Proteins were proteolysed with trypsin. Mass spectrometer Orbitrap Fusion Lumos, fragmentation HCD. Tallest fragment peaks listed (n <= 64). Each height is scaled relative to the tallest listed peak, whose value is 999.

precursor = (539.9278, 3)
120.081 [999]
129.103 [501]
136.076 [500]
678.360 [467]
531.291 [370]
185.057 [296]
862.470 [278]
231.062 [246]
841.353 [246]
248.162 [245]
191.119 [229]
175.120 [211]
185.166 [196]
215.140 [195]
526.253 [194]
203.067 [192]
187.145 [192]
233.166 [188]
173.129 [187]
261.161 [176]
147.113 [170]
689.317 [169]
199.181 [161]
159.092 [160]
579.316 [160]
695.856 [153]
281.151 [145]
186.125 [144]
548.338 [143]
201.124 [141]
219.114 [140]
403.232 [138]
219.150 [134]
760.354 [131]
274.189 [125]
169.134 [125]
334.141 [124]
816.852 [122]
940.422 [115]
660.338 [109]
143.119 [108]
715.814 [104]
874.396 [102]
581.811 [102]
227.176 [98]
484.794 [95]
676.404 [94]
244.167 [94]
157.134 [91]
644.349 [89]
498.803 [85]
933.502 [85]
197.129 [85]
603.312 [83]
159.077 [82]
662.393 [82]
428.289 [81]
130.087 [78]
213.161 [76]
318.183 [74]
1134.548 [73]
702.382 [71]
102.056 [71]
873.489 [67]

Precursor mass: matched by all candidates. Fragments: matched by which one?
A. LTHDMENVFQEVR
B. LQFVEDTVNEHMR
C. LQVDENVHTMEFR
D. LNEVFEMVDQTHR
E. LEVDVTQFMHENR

A
How many b and y ions match? 8 for A, 1 for B, 1 for C, 2 for D and 1 for E.

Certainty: 99%
Peak identities:
102.06 → immonium E
120.08 → immonium F
175.12 → y1
187.15 → a2
197.13 → b2-H2O
215.14 → b2
274.19 → y2
403.23 → y3
531.29 → y4
678.36 → y5
841.35 → b7
940.42 → b8